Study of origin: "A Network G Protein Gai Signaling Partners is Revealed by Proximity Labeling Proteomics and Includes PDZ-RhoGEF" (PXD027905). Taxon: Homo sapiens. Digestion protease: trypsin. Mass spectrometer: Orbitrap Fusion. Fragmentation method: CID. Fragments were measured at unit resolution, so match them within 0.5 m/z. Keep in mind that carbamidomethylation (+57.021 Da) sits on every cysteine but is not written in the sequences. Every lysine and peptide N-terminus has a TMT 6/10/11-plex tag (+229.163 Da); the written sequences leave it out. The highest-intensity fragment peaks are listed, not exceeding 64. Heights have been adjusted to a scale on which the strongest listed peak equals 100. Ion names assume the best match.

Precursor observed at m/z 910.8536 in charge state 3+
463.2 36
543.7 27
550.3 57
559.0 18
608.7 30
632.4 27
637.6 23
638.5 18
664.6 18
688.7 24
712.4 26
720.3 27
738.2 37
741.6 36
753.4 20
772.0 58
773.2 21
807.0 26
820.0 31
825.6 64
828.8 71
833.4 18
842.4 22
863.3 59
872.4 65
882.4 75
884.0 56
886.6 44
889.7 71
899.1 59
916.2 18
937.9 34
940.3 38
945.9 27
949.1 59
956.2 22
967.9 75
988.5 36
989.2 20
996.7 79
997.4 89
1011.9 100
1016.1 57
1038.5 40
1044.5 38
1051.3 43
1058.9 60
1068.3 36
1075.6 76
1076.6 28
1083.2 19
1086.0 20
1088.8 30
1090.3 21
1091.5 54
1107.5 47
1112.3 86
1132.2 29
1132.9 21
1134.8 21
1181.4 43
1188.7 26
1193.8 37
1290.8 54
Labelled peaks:
463.2	y2
550.3	y3
637.6	y4
664.6	b8(2+)
738.2	y5
772.0	b10(2+)
825.6	y6
828.8	b11(2+)
872.4	b12(2+)
916.2	y15(2+)
988.5	y7
997.4	b14(2+)
1016.1	y17(2+)
1075.6	y8
1076.6	y8 M+1
1091.5	b16(2+)
1134.8	b17(2+)
1188.7	y9
Assignment: LKEALNSLSQLSYSTSSSK
Estimated probability: 0.99
Modifications: only the fixed ones
Monoisotopic mass: 2729.5420 Da
Intensity explained: 31%
Backbone bonds with an ion: 11 of 18
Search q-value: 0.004
Protein: Ankycorbin (RAI14, Q9P0K7)
Protein positions: 894-912
Residues the ladder does not order: L1-K2, E3-A4, L5-L8, S9-Q10, S18-K19